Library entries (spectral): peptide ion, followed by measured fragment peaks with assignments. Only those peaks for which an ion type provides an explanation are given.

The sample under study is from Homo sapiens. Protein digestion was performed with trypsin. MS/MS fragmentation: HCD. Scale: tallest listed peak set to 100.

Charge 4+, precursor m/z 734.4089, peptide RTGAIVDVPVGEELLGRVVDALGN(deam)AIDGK
<pre>
102.056 ... 3 [imm. E]
129.103 ... 8 [y1-H2O]
147.113 ... 8 [y1]
159.078 ... 4 [TG internal]
169.134 ... 20 [VP-CO internal]
187.072 ... 5 [GE internal]
187.109 ... 4 [y2-NH3]
197.130 ... 11 [VP internal]
204.135 ... 22 [y2]
215.104 ... 10 [VD internal]
254.151 ... 6 [PVG internal]
299.689 ... 4 [b6^2]
319.162 ... 17 [y3]
357.206 ... 6 [b7^2]
383.193 ... 5 [PVGE internal]
386.218 ... 4 [b4]
406.738 ... 7 [b8^2]
432.247 ... 7 [y4]
455.263 ... 6 [b9^2]
471.310 ... 3 [a5]
499.302 ... 19 [b5]
503.285 ... 22 [y5]
512.235 ... 5 [PVGEE internal]
598.366 ... 7 [b6]
618.312 ... 10 [y6]
662.353 ... 3 [b13^2]
675.334 ... 36 [y7]
693.375 ... 14 [y14^2]
696.370 ... 5 [b7-NH3]
708.387 ... 14 [y21^3]
708.721 ... 24 [y21^3 isotope]
713.397 ... 100 [b7]
749.915 ... 8 [y15^2]
784.473 ... 3 [a8]
788.423 ... 7 [y8]
806.464 ... 6 [y16^2]
812.466 ... 61 [b8]
859.458 ... 10 [y9]
870.978 ... 6 [y17^2]
881.994 ... 4 [b17^2]
931.536 ... 6 [b18^2]
935.507 ... 4 [y18^2]
964.018 ... 23 [y19^2]
964.516 ... 33 [y19^2 isotope]
974.484 ... 6 [y10]
1008.585 ... 5 [b10]
1013.553 ... 7 [y20^2]
1038.587 ... 14 [b20^2]
1053.566 ... 4 [y21-NH3^2]
1062.079 ... 22 [y21^2]
1074.102 ... 17 [b21^2]
</pre>
Probability: 0.99